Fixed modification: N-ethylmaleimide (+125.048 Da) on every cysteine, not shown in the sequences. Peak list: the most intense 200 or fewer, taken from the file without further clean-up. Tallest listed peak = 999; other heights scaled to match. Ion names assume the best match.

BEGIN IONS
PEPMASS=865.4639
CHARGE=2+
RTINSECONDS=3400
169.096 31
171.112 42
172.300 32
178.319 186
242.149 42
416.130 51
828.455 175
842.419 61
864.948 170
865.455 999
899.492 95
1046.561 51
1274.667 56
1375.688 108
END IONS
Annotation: 828.455 y8; 899.492 y9 +A; 1046.561 y10 +F; 1375.688 y13 +TNN; 171.112 b2 +VA; 242.149 b3 +A; 169.096 int AP
Peptide call: VAALTNNFAPTGTVPTR (confidence 90%)
Elemental formula: C76H124N22O24 | Calculated monoisotopic mass: 1728.9159 Da | Error: -1.5 ppm | Bonds covered: 6 of 16 | Taxon: Rhodotorula toruloides | Measured neutral mass: 1728.913 Da | Residues the ladder does not order: V1-A2, T5-N7, P10-R17

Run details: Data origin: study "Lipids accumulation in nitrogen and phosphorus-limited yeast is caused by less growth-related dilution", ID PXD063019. The study's record names Yarrowia lipolytica and Rhodotorula toruloides. Sample conditions: strain: IFO0880; material: cells; method: label-free data-dependent acquisition, Orbitrap Fusion Lumos. Digested with trypsin. Method used for fragmentation: HCD.